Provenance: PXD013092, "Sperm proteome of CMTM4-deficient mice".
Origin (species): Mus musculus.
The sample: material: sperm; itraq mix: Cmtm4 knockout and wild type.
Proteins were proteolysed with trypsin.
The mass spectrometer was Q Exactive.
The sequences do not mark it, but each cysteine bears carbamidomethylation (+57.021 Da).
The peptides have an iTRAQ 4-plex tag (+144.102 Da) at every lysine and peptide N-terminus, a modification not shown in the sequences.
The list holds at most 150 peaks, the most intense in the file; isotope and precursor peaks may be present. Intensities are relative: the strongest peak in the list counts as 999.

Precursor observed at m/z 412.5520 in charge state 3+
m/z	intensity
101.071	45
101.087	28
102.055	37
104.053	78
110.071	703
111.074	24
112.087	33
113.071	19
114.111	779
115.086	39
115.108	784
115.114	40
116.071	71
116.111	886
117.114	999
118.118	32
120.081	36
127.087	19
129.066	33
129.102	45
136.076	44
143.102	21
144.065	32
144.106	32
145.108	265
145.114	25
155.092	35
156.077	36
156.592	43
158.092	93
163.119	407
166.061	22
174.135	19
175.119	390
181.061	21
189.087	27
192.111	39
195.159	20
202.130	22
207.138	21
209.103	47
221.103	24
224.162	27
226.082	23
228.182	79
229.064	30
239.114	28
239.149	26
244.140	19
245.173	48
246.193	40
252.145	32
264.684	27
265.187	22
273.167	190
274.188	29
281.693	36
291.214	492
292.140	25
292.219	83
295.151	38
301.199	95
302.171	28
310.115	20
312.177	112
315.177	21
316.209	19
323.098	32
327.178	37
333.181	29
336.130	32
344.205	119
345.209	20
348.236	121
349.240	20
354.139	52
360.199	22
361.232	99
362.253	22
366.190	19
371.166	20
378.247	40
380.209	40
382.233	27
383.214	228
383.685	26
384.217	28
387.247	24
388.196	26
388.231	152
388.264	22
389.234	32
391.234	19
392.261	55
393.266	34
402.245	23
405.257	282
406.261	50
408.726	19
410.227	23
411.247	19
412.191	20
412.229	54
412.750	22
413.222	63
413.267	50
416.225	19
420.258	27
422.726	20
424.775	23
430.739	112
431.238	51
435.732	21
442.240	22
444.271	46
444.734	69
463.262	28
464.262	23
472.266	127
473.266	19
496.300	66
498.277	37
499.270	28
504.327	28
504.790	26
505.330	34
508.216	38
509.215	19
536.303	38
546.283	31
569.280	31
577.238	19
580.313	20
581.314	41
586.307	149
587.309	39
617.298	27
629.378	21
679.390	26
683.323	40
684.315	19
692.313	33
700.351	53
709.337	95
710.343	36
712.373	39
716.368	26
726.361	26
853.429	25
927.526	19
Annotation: {"291.214": "y1 +K", "405.257": "y2 +N", "536.303": "y3 +M", "273.167": "b1 +Q", "344.205": "b2 +A", "472.266": "b3 +Q", "586.307": "b4 +N", "700.351": "b5 +N", "274.188": "y1-NH3", "387.247": "y2-H2O", "388.231": "y2-NH3", "327.178": "b2-NH3", "569.280": "b4-NH3", "683.323": "b5-NH3", "245.173": "a1", "316.209": "a2", "444.271": "a3", "101.071": "imm. Q", "104.053": "imm. M", "145.108": "intact tag", "114.111": "reporter", "115.108": "reporter", "115.114": "reporter", "116.111": "reporter", "117.114": "reporter", "118.118": "reporter M+1", "292.219": "y1 M+1", "345.209": "b2 M+1", "389.234": "y2-NH3 M+1", "406.261": "y2 M+1", "473.266": "b3 M+1", "587.309": "b4 M+1"}
Match: QAQNNMNK (0.99)
Calculated mass: 1234.6332 Da
Error: +0.8 ppm
Cleavages seen: 7 of 7
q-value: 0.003
Observed mass: 1234.634 Da